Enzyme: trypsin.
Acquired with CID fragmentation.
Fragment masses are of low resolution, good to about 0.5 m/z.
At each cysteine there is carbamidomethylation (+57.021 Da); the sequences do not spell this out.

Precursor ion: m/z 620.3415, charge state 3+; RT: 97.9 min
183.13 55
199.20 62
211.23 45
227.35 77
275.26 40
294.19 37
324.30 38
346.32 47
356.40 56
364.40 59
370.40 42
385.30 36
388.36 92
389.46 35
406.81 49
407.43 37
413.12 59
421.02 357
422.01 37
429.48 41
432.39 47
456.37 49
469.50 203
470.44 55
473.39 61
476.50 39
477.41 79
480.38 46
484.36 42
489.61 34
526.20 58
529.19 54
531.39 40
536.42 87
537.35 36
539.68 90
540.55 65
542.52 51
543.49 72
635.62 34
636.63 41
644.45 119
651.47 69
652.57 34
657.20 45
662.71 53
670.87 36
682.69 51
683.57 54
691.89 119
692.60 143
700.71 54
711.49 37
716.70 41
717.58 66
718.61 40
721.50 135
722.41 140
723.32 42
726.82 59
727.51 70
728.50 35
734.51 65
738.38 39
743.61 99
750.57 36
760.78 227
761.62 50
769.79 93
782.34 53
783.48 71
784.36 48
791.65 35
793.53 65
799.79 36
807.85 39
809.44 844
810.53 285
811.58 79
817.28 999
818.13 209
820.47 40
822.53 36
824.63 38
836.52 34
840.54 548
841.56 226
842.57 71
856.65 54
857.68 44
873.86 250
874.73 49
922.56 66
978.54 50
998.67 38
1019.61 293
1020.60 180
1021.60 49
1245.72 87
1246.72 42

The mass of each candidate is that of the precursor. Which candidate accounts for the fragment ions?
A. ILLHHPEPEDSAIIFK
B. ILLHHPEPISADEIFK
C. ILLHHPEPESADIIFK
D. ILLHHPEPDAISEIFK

Chosen: B (ILLHHPEPISADEIFK). Looking at matched b and y ions, we get 20 for A, 25 for B, 21 for C and 22 for D.

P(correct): 0.99
Peak identities: {"199.20": "a2", "294.19": "y2", "421.02": "b7 2+", "469.50": "b8 2+", "477.41": "b4", "536.42": "y4", "537.35": "y4 isotope", "651.47": "y5", "652.57": "y5 isotope", "691.89": "y12 2+", "711.49": "b6", "722.41": "y6", "723.32": "y6 isotope", "760.78": "y13 2+", "783.48": "b14 2+", "809.44": "y7", "810.53": "y7 isotope", "817.28": "y14 2+", "822.53": "b7-H2O", "840.54": "b7", "841.56": "b7 isotope", "873.86": "y15 2+", "922.56": "y8", "1019.61": "y9", "1020.60": "y9 isotope", "1245.72": "y11", "1246.72": "y11 isotope"}